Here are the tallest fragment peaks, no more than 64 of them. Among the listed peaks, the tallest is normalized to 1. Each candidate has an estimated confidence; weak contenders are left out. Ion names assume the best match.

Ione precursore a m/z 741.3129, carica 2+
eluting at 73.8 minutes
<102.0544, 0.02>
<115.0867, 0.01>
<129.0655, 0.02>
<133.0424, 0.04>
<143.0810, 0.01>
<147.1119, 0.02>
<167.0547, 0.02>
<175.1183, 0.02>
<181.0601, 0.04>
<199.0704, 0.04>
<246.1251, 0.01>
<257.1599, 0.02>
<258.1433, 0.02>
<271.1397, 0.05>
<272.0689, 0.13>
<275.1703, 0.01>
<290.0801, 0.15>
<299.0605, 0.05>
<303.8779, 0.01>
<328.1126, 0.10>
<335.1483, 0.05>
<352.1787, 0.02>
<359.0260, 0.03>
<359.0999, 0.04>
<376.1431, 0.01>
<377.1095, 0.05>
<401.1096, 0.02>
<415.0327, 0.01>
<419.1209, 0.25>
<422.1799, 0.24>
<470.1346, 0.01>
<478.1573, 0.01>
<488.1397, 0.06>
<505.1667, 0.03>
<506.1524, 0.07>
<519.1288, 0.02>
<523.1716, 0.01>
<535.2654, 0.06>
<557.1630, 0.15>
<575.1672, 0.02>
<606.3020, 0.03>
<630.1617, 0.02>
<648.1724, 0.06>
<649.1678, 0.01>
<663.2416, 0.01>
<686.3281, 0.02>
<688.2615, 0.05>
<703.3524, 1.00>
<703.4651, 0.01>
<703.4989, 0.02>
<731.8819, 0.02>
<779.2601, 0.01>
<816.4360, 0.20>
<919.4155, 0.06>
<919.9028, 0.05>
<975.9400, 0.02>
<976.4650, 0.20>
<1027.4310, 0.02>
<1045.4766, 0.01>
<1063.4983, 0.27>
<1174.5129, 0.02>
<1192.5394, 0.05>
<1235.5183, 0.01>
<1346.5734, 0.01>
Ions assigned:
| m/z | ion |
|---|---|
| 175.12 | y1 |
| 335.15 | y2 |
| 422.18 | y3 |
| 535.27 | y4 |
| 606.30 | y5 |
| 703.35 | y6 |
| 352.18 | y6(2+) |
| 816.44 | y7 |
| 976.47 | y8 |
| 1063.50 | y9 |
| 1192.54 | y10 |
| 290.08 | b2 |
| 419.12 | b3 |
| 506.15 | b4 |
| 779.26 | b6 |
| 686.33 | y6-NH3 |
| 272.07 | b2-H2O |
| 401.11 | b3-H2O |
| 488.14 | b4-H2O |
| 648.17 | b5-H2O |
| 102.05 | a1 |
| 478.16 | a4 |
| 359.10 | internal C(cam)ES-H2O |
| 377.11 | internal C(cam)ES |
| 133.04 | immonium C(cam) |
Match: (ac)-SC(cam)ESC(cam)LPALSC(cam)R
Certainty: near certain, 99%
Calculated mass: 1480.6109 Da | Precursor mass error: +0.3 ppm | Cleavages seen: 10 of 11 | Observed mass: 1480.611 Da | Order not fixed by the main ion series: S1-C2

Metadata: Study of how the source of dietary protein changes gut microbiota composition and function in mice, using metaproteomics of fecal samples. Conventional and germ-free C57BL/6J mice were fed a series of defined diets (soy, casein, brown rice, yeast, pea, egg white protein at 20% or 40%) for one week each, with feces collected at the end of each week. Experimental condition: strain: C57BL/6J; material: feces; treatment: 20% casein protein diet. The enzyme used for digestion was trypsin. MS instrument: Q Exactive HF | fragmentation: HCD.